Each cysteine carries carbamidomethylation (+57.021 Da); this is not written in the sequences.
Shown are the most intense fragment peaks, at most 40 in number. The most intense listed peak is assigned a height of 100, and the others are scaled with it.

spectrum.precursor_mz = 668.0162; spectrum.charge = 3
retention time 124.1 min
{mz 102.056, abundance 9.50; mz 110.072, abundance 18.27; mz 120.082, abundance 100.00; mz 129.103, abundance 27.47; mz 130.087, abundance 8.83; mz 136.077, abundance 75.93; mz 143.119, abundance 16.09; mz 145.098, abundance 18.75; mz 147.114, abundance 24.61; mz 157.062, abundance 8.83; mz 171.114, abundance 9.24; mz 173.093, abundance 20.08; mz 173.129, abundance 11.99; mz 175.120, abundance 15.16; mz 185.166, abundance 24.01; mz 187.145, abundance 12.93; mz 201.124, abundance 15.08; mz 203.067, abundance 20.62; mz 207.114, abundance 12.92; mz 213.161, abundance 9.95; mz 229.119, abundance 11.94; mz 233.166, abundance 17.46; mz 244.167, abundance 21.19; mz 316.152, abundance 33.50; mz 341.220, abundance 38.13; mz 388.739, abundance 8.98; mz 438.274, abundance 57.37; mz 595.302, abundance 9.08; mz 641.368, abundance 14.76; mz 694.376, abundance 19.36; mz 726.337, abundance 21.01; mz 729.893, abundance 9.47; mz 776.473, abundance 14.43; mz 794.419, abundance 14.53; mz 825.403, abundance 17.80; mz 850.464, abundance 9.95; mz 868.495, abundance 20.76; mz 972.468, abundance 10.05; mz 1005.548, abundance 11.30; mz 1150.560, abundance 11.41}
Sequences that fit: no reliable match

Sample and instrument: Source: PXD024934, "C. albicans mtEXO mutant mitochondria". The sample material stems from Candida albicans. Sample conditions: material: isolated mitochondria; extract: FASP trypsin digest. Digestion of the proteins employed trypsin. Run on LTQ Orbitrap Elite, fragmented with HCD.